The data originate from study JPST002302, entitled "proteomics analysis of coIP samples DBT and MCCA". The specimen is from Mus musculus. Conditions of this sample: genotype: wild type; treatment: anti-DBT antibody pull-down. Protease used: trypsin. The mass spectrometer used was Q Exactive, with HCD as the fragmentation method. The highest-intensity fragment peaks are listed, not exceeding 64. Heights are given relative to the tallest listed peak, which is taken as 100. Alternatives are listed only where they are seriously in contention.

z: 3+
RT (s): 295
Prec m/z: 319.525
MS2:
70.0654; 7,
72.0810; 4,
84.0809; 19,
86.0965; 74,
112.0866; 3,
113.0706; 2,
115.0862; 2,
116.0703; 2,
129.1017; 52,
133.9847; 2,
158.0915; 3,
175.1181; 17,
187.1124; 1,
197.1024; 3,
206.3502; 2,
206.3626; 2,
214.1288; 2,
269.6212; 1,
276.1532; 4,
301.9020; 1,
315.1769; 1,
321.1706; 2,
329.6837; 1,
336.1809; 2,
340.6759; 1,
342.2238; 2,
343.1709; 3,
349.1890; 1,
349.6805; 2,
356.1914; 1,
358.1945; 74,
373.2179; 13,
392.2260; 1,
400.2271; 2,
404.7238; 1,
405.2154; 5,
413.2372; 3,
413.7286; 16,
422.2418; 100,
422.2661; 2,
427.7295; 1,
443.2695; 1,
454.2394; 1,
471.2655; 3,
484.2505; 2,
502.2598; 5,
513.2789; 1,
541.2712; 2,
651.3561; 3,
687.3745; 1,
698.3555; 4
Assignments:
70.0654 Imm-P
84.0809 Imm-K-NH3
86.0965 Imm-L/I
112.0866 Imm-R-NH3
158.0915 y1-NH3+
175.1181 y1+
187.1124 y3++
214.1288 GR internal
321.1706 y5-NH3++
329.6837 y5++
342.2238 KGR internal
343.1709 GRE internal
349.1890 y6-H2O++
349.6805 y6-NH3++
356.1914 y3-NH3+
358.1945 y6++
373.2179 y3+
413.2372 y7-H2O++
413.7286 y7-NH3++
422.2418 y7++
471.2655 KGRE internal
484.2505 y4-H2O+
502.2598 y4+
698.3555 y6-NH3+
Putative peptide: LKGREPTR (confidence 99%)
Mods: none
Molecular formula: C40H73N15O12
Monoisotopic mass: 955.5563 Da
Bond coverage: 6 of 7
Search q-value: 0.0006
Source protein: Desmin (Des, P31001)
Species: Mus musculus
Residues whose order the peaks leave open: P6-T7